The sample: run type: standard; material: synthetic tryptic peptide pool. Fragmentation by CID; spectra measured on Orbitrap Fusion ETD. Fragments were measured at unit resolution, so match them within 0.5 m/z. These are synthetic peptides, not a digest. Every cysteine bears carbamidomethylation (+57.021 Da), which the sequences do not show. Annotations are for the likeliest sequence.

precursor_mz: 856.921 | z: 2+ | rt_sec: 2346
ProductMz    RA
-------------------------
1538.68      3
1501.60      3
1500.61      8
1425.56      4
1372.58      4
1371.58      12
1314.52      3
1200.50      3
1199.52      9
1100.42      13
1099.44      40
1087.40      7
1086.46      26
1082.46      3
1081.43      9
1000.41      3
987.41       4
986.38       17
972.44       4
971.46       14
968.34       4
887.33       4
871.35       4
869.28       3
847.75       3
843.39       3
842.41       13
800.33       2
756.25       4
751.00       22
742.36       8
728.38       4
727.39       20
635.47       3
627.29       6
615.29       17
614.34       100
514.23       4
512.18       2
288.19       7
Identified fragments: y2 = 288.19 | y5 = 614.34 | y6 = 727.39 | y7 = 842.41 | y8 = 971.46 | y9 = 1086.46 | y10 = 1199.52 | y11 = 1314.52 | y12 = 1371.58 | y13 = 1500.61 | y13++ = 751.00 | y14++ = 800.33 | b5 = 514.23 | b6 = 627.29 | b7 = 742.36 | b8 = 871.35 | b9 = 986.38 | b10 = 1099.44 | b13 = 1425.56 | b14 = 1538.68 | b9-H2O = 968.34 | b10-H2O = 1081.43 | y5 isotope = 615.29 | y6 isotope = 728.38 | y8 isotope = 972.44 | b9 isotope = 987.41 | y9 isotope = 1087.40 | b10 isotope = 1100.42 | y10 isotope = 1200.50 | y12 isotope = 1372.58 | y13 isotope = 1501.60
Candidates, best first:
#1 IVEGDLDEDLPNDLR (confident, 99%)
Chemical formula: C72H117N19O29; Monoisotopic mass: 1711.8265 Da; Intensity explained: 93%; Order taken from the database: P11-D13